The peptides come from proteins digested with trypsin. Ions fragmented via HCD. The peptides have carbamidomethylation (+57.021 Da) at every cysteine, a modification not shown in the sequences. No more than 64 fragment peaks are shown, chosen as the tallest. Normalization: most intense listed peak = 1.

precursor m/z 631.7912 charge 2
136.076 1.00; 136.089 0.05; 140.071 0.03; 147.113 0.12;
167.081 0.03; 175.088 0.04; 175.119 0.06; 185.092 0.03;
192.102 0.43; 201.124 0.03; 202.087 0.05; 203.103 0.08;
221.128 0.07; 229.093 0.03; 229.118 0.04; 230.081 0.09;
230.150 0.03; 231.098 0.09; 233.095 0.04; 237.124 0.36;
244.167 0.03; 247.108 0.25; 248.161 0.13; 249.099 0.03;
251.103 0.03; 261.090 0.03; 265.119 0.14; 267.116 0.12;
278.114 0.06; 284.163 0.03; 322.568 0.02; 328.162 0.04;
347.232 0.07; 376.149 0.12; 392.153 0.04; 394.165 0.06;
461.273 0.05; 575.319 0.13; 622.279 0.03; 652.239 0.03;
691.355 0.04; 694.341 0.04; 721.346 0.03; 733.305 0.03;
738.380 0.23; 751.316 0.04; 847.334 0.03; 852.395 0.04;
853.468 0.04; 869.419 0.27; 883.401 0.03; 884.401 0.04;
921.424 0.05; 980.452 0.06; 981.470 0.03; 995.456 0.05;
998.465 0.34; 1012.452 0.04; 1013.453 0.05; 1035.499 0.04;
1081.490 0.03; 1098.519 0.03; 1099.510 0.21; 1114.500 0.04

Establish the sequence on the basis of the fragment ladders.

From precursor m/z 631.7912 and charge 2+, the neutral mass comes to 1261.568 Da.

y series, C-terminal end first, starting from the mass of water plus a proton (19.018):
y1 147.113: +128.095 = K
y2 248.161: +101.048 = T
y3 347.232: +99.071 = V
y4 461.273: +114.041 = N
y5 575.319: +114.046 = N
y6 738.380: +163.061 = Y
y7 869.419: +131.039 = M
y8 998.465: +129.046 = E
y9 1099.510: +101.045 = T
From: last y ion; to: whole peptide (MH+); difference: 163.07 = Y

With a proton (1.007) as the starting point, the b ladder from the N-terminus reads:
b2 265.119: +264.112 = possibly T + Y (order not shown)
b3 394.165: +129.046 = E

So the match is YTEMYNNVTK, and its mass works out to 1261.565 Da.

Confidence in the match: secure
Labelled peaks:
y1 +K: 147.113
y2 +T: 248.161
y3 +V: 347.232
y4 +N: 461.273
y5 +N: 575.319
y6 +Y: 738.380
y7 +M: 869.419
y8 +E: 998.465
y9 +T: 1099.510
b2 +YT: 265.119
b3 +E: 394.165
y2-H2O: 230.150
y7-NH3: 852.395
y8-H2O: 980.452
b2-H2O: 247.108
b3-H2O: 376.149
a2: 237.124
internal VT: 201.124
internal TE-CO: 203.103
internal NN: 229.093
internal TE: 231.098
internal EM-CO: 233.095
internal EM: 261.090
internal YN: 278.114
internal NNV: 328.162
Y immonium: 136.076